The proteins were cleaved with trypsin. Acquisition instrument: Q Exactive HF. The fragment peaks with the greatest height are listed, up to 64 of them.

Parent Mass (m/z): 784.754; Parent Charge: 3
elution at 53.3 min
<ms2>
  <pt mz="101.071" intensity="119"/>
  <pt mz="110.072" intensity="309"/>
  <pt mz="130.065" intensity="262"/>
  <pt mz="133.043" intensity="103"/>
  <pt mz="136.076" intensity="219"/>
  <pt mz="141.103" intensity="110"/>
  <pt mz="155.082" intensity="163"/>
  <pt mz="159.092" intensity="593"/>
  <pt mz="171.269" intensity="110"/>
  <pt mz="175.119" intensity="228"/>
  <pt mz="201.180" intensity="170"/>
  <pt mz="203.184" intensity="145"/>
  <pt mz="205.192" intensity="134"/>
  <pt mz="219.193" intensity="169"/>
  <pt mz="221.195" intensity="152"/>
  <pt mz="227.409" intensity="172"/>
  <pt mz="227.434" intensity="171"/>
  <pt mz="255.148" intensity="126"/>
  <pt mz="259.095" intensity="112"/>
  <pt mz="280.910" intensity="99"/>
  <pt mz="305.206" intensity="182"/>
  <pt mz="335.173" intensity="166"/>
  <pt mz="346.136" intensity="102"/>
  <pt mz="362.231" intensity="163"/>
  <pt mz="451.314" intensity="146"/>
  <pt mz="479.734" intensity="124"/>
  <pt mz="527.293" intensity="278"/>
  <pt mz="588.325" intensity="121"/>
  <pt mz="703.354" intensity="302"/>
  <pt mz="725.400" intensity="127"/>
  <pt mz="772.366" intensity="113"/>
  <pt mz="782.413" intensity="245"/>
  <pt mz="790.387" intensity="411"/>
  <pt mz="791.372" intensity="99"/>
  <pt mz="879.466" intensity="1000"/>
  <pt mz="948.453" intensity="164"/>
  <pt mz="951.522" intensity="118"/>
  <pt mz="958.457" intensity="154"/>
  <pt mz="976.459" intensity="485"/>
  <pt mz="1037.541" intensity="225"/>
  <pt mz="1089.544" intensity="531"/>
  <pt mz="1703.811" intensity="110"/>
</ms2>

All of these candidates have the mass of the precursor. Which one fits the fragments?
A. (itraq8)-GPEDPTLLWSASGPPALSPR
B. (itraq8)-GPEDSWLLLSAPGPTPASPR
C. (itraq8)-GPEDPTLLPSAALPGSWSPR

B.

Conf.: 0.99
Peak identities: 879.466 -> y9, 159.092 -> immonium W, 1089.544 -> b7, 976.459 -> b6, 790.387 -> b5, 703.354 -> b4, 527.293 -> y5, 782.413 -> y8, 175.119 -> y1, 1037.541 -> y11, 155.082 -> internal-PG, 362.231 -> b1, 958.457 -> b6-H2O, 725.400 -> y7, 255.148 -> y2-NH3, 588.325 -> b3, 772.366 -> b5-H2O